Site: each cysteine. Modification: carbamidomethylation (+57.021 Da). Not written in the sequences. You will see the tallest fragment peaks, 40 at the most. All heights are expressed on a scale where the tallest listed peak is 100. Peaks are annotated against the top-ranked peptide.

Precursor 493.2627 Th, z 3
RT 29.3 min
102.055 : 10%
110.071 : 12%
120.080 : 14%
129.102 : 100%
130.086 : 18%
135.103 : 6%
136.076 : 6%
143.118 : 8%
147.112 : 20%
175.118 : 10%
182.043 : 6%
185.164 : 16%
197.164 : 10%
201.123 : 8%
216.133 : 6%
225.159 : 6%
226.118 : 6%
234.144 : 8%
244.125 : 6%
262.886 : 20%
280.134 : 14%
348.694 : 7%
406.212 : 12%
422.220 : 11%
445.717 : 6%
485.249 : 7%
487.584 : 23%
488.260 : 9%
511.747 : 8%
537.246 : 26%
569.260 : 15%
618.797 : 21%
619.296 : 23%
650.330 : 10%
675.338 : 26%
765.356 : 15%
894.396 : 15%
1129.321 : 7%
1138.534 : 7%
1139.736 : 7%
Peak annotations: 147.112 is y1 +K; 234.144 is y2 +S; 422.220 is y4 +TS; 537.246 is y5 +D; 650.330 is y6 +I; 765.356 is y7 +D; 894.396 is y8 +E; 511.747 is y9 2+ +K; 569.260 is y10 2+ +D; 618.797 is y11 2+ +V; 675.338 is y12 2+ +L; 129.102 is y1-H2O; 130.086 is y1-NH3; 216.133 is y2-H2O; 225.159 is b2-NH3; 348.694 is b6-NH3 2+; 406.212 is b7-NH3 2+; 487.584 is parent-NH3 3+; 244.125 is internal DK; 102.055 is imm. E; 619.296 is y11 2+ isotope
Peptide matches:
1) KLVDKEDIDTSSK - 0.99
PTMs: none; Monoisotopic mass: 1476.7672 Da; Matched intensity: 68%; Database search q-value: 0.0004; Protein's organism: Homo sapiens; Neutral mass: 1476.766 Da; Order not shown by the fragments: T10-S11

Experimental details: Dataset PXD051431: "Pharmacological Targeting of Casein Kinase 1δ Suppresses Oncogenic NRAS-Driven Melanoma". Origin (species): Homo sapiens. Sample conditions: material: cells; treatment: bait: FLAG-S-USP46; extract: tandem affinity purification (anti-FLAG then S-protein). The proteins underwent trypsin digestion. MS/MS on Q Exactive, fragmentation by HCD.